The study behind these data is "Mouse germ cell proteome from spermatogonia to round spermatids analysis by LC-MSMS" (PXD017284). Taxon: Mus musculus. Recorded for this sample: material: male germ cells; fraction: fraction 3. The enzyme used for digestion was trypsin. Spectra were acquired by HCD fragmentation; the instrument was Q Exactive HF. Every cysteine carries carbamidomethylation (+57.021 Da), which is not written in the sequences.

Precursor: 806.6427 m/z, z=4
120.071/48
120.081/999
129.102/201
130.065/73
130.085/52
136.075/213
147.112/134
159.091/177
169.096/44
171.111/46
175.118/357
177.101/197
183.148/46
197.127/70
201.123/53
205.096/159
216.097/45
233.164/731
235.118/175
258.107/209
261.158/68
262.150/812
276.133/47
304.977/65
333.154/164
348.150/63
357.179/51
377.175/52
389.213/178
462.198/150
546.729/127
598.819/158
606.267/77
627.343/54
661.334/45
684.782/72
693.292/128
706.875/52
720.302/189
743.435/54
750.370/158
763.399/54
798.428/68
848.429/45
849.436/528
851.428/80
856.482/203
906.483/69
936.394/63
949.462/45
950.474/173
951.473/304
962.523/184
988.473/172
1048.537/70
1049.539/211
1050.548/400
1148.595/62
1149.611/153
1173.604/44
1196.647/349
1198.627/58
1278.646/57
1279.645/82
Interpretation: FIPSCSHHSGLEFEAISQPHIVFVDVDR
How sure: strong
Chemical formula: C145H215N39O43S
Error: -4.3 ppm
Matched intensity: 44%
Bonds covered: 8 of 27
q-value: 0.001
Source protein: Preferentially expressed antigen in melanoma-like protein 1 (Pramel1, Q99MW3)
Location: 411-438
Species: Mus musculus
Neutral mass: 3222.542 Da
Order not fixed by the main ion series: F1-I2, P3-E14, A15-Q18, P19-H20, F23-D25, V26-D27
Marked peaks: 175.12 -> y1, 389.21 -> y3, 750.37 -> y6, 849.44 -> y7, 962.52 -> y8, 1196.65 -> y10, 598.82 -> y10 2+, 798.43 -> y14 2+, 988.47 -> y26 3+, 261.16 -> b2, 1048.54 -> y18-H2O 2+, 546.73 -> b10-H2O 2+, 233.16 -> a2, 171.11 -> internal GL, 201.12 -> internal IS, 216.10 -> internal SQ, 235.12 -> internal PH, 348.15 -> internal FEA, 120.08 -> imm. F